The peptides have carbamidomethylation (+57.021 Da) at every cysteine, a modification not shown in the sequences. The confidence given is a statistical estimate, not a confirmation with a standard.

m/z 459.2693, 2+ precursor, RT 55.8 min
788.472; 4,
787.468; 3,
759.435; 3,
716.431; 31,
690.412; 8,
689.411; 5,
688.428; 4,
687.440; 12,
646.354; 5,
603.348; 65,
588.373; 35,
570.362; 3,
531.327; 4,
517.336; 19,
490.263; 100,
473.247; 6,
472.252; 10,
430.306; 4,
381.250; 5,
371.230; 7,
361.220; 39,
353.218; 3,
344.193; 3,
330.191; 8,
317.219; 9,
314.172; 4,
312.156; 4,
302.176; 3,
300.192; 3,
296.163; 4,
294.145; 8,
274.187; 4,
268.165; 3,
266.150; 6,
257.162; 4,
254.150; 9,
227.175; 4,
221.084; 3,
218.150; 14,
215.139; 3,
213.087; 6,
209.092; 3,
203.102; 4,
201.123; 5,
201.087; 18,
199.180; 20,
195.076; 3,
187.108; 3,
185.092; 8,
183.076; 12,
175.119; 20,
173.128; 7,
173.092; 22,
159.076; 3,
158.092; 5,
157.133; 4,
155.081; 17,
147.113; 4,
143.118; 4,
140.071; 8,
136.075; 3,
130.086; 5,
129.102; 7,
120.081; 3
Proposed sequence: ETVASLVAK [99%]
Chemical formula: C40H72N10O14
Theoretical neutral mass: 916.5229 Da
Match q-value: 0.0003
Precursor neutral mass: 916.524 Da
Stretches of unproven order: E1-T2
What each peak is:
788.472; 4 ?,
787.468; 3 ?,
759.435; 3 ?,
716.431; 31 ?,
690.412; 8 ?,
689.411; 5 ?,
688.428; 4 ?,
687.440; 12 y7,
646.354; 5 ?,
603.348; 65 ?,
588.373; 35 y6,
570.362; 3 y6-H2O,
531.327; 4 ?,
517.336; 19 y5,
490.263; 100 ?,
473.247; 6 ?,
472.252; 10 ?,
430.306; 4 y4,
381.250; 5 ?,
371.230; 7 internal VASL,
361.220; 39 ?,
353.218; 3 ?,
344.193; 3 ?,
330.191; 8 ?,
317.219; 9 y3,
314.172; 4 ?,
312.156; 4 b3-H2O,
302.176; 3 ?,
300.192; 3 y3-NH3,
296.163; 4 ?,
294.145; 8 ?,
274.187; 4 ?,
268.165; 3 ?,
266.150; 6 ?,
257.162; 4 ?,
254.150; 9 ?,
227.175; 4 ?,
221.084; 3 ?,
218.150; 14 y2,
215.139; 3 ?,
213.087; 6 b2-H2O,
209.092; 3 ?,
203.102; 4 a2,
201.123; 5 y2-NH3,
201.087; 18 ?,
199.180; 20 ?,
195.076; 3 ?,
187.108; 3 ?,
185.092; 8 ?,
183.076; 12 ?,
175.119; 20 ?,
173.128; 7 ?,
173.092; 22 ?,
159.076; 3 ?,
158.092; 5 ?,
157.133; 4 ?,
155.081; 17 ?,
147.113; 4 y1,
143.118; 4 ?,
140.071; 8 ?,
136.075; 3 ?,
130.086; 5 y1-NH3,
129.102; 7 y1-H2O,
120.081; 3 ?

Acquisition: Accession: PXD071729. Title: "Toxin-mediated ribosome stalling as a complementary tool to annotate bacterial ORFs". Source species: Mycobacterium tuberculosis H37Rv. Protein cleavage by trypsin. Spectra from Orbitrap Eclipse.